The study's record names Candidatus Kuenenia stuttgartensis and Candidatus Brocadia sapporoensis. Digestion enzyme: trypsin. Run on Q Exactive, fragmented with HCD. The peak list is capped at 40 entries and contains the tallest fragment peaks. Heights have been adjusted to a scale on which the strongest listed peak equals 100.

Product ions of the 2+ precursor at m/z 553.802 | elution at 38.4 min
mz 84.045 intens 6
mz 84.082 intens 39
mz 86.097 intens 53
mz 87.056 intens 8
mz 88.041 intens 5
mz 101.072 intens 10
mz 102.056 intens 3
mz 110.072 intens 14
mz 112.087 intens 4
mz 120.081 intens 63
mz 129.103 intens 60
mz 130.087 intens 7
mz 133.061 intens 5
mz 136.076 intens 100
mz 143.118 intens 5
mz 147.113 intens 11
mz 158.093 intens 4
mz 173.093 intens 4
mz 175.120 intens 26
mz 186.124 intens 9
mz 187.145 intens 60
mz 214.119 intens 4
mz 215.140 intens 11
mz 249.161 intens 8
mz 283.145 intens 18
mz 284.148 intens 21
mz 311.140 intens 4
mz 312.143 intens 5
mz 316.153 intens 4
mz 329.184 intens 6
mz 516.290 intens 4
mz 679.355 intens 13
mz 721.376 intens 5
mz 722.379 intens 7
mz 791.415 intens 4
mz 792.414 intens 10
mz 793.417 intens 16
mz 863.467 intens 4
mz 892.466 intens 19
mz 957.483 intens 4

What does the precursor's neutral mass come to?
1105.589 Da. Working: subtract the proton mass 1.00728 from the m/z, then multiply by 2.

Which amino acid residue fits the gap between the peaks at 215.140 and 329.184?
Gap: 114.044 | Match: asparagine (N) | Residue mass: 114.043

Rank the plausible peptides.
TINVYNVQR
Certainty: 0.99

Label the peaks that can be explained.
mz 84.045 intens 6 imm Q-NH3
mz 84.082 intens 39 unknown
mz 86.097 intens 53 imm L/I
mz 87.056 intens 8 imm N
mz 88.041 intens 5 unknown
mz 101.072 intens 10 imm Q
mz 102.056 intens 3 unknown
mz 110.072 intens 14 unknown
mz 112.087 intens 4 imm R-NH3
mz 120.081 intens 63 unknown
mz 129.103 intens 60 unknown
mz 130.087 intens 7 unknown
mz 133.061 intens 5 unknown
mz 136.076 intens 100 imm Y
mz 143.118 intens 5 unknown
mz 147.113 intens 11 unknown
mz 158.093 intens 4 y1-NH3
mz 173.093 intens 4 unknown
mz 175.120 intens 26 y1
mz 186.124 intens 9 NV-CO internal
mz 187.145 intens 60 a2
mz 214.119 intens 4 NV internal
mz 215.140 intens 11 b2
mz 249.161 intens 8 unknown
mz 283.145 intens 18 unknown
mz 284.148 intens 21 unknown
mz 311.140 intens 4 unknown
mz 312.143 intens 5 unknown
mz 316.153 intens 4 unknown
mz 329.184 intens 6 b3
mz 516.290 intens 4 y4
mz 679.355 intens 13 y5
mz 721.376 intens 5 unknown
mz 722.379 intens 7 unknown
mz 791.415 intens 4 unknown
mz 792.414 intens 10 unknown
mz 793.417 intens 16 unknown
mz 863.467 intens 4 unknown
mz 892.466 intens 19 y7
mz 957.483 intens 4 unknown

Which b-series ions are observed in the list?
b2 and b3.

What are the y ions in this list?
y1, y4, y5 and y7.

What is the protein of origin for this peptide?
PEGA domain-containing protein (KsCSTR_00820, Q1PV60, Kuenenia stuttgartiensis), residues 298 to 306.

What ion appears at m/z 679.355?
Assignment for m/z 679.355: y5, i.e. the last 5 residues (YNVQR), charge 1+.